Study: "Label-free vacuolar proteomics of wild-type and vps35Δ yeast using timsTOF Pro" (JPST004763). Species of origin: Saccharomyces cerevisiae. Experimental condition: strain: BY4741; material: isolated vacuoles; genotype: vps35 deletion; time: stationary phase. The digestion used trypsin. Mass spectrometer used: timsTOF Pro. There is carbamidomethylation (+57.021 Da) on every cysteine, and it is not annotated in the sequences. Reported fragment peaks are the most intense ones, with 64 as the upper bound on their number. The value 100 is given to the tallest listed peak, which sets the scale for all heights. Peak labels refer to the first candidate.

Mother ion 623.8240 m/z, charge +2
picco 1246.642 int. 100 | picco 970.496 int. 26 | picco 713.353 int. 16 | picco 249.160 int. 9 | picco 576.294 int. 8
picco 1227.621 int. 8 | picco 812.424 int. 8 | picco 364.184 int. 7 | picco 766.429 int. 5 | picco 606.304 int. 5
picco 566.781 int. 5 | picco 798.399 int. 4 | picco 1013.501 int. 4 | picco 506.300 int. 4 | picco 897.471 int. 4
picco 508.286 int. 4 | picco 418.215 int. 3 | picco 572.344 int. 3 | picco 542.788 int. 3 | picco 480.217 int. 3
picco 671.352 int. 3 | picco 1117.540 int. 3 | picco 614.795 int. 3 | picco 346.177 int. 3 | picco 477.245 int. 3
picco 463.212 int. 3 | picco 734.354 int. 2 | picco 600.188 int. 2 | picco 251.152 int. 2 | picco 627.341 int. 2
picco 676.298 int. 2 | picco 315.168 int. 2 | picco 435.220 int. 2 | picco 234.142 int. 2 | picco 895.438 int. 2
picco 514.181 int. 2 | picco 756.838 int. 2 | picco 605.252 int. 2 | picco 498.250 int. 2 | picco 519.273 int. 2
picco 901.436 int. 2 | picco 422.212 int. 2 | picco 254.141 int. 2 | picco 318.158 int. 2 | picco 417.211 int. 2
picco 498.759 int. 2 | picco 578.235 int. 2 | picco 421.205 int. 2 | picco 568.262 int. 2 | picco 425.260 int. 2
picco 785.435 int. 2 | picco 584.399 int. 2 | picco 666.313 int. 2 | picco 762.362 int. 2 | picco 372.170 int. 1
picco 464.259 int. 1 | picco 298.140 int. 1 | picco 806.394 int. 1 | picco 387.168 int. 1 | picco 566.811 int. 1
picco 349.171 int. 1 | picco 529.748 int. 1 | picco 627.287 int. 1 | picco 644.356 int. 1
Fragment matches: 234.142: y2 | 349.171: y3 | 463.212: y4 | 576.294: y5 | 713.353: y6 | 812.424: y7 | 970.496: y9 | 364.184: b3 | 435.220: b4 | 671.352: b6 | 1013.501: b9 | 346.177: b3-18 | 417.211: b4-18 | 766.429: b7-18 | 498.250: b9-18^2+ | 249.160: a2 | 1246.642: precursor | 464.259: internal VHLN | 480.217: internal HLND
Suggested sequence: YLSAVHLNDSK
Conf.: near certain
Other possibilities: -
PTMs: none
Theoretical neutral mass: 1245.6354 Da
Error: -1.5 ppm
Intensity explained: 66%
Cleavages seen: 8 of 10
Protein match: Apurinic-apyrimidinic endonuclease 1 (APN1, P22936)
Position in protein: 224-234
Protein's organism: Saccharomyces cerevisiae
Measured neutral mass: 1245.633 Da
Stretches of unproven order: Y1-L2, S10-K11